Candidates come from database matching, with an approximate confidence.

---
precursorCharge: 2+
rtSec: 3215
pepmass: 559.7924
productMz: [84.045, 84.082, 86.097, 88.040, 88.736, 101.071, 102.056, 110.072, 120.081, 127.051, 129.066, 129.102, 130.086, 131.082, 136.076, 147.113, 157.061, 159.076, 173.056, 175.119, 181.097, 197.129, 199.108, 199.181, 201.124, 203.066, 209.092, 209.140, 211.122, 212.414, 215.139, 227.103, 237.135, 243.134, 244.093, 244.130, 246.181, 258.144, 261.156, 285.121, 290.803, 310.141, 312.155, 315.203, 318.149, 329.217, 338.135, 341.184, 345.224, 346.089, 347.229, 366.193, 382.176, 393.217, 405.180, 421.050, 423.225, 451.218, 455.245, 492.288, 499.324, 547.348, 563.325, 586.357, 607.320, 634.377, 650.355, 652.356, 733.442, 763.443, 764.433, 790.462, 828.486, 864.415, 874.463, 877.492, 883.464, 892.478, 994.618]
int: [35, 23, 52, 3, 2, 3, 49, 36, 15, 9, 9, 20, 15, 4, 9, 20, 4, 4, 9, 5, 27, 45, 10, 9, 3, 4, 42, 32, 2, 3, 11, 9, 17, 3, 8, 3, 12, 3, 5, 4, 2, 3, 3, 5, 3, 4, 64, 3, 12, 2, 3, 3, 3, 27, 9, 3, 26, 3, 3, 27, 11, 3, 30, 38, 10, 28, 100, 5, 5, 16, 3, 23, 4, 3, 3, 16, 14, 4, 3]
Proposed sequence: EPEISAVM(ox)VK, probability 99%
Mods: oxidation on M8 | Formula: C48H83N11O17S | Monoisotopic mass: 1117.5689 Da | Mass error: +1.2 ppm | Order not shown by the fragments: E1-P2
Matched peaks: 650.355 [y6] | 338.135 [b3-H2O] | 86.097 [L/I immonium] | 102.056 [a1] | 209.092 [b2-H2O] | 586.357 [y6-CH4SO] | 84.045 [E-H2O immonium] | 563.325 [y5] | 492.288 [y4] | 393.217 [y3] | 84.082 [K-NH3 immonium] | 147.113 [y1] | 129.102 [y1-H2O] | 763.443 [y7] | 130.086 [y1-NH3] | 246.181 [y2] | 499.324 [y5-CH4SO] | 215.139 [EI-CO internal] | 199.108 [a2] | 405.180 [SAVM(ox) internal] | 227.103 [b2] | 329.217 [y3-CH4SO] | 131.082 [SA-CO internal] | 892.478 [y8] | 159.076 [SA internal] | 828.486 [y8-CH4SO] | 451.218 [b4-H2O] | 201.124 [IS internal] | 243.134 [EI internal] | 258.144 [SAV internal] | 318.149 [AVM(ox) internal]

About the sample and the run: Recorded for this sample: organism: Helicobacter pylori. The digesting enzyme was trypsin.